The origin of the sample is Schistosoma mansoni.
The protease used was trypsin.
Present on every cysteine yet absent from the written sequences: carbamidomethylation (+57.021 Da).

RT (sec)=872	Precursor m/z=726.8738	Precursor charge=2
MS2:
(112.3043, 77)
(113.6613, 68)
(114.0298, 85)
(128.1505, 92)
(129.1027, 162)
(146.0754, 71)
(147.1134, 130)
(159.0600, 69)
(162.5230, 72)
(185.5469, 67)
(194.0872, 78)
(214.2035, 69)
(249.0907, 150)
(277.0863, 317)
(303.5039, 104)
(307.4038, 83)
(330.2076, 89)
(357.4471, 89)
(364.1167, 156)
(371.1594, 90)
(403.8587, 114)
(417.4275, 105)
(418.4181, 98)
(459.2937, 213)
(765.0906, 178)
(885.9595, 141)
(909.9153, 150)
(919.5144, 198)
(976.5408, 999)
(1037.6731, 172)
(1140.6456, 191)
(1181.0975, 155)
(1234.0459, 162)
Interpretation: M(+15.99)ESLGSTSGKPSKK
Certainty: 0.90
Mods: oxidation on M1; Protein match: Peptidyl-prolyl cis-trans isomerase (Q26565); Taxon: Schistosoma mansoni
Labelled peaks: y1-H2O = 129.1027; y1 = 147.1134; a2 = 249.0907; b2 = 277.0863; b3 = 364.1167; y4 = 459.2937; y9 = 919.5144; y10 = 976.5408